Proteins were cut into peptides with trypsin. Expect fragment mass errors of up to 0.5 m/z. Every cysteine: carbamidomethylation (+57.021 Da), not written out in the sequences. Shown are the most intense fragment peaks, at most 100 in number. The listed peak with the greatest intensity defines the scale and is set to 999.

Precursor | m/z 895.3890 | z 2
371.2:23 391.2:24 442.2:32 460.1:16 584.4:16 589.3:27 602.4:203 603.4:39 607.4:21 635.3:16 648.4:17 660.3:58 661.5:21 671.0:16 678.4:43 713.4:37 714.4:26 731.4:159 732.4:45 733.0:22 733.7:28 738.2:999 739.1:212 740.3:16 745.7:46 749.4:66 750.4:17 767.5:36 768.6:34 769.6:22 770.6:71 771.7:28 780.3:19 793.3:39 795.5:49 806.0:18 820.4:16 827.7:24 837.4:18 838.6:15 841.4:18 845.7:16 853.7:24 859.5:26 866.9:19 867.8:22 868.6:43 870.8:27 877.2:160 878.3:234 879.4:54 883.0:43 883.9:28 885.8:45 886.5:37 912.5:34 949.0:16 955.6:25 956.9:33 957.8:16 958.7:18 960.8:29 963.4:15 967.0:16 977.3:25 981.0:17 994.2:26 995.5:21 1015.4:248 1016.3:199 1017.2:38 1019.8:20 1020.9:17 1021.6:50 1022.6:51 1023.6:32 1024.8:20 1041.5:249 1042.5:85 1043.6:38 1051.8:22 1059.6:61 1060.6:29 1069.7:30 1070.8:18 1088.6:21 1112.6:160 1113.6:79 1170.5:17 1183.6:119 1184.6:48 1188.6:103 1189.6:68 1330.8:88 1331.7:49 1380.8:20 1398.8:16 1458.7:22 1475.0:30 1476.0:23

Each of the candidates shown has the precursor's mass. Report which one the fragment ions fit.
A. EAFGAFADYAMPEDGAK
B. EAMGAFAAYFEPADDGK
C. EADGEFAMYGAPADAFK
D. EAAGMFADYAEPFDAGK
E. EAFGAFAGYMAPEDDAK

B.

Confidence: 99%
Annotation: b4-18 = 371.2, b5-18 = 442.2, b6-18 = 589.3, y6 = 602.4, y6 iso1 = 603.4, b6 = 607.4, b7-18 = 660.3, b7 = 678.4, y7-18 = 713.4, y7 = 731.4, y7 iso1 = 732.4, b8 = 749.4, b8 iso1 = 750.4, y8 = 878.3, y8 iso1 = 879.4, b9 = 912.5, y9 = 1041.5, y9 iso1 = 1042.5, b10 = 1059.6, b10 iso1 = 1060.6, y10 = 1112.6, y10 iso1 = 1113.6, y11 = 1183.6, y11 iso1 = 1184.6, b11 = 1188.6, b11 iso1 = 1189.6, y12 = 1330.8, y12 iso1 = 1331.7, y14 = 1458.7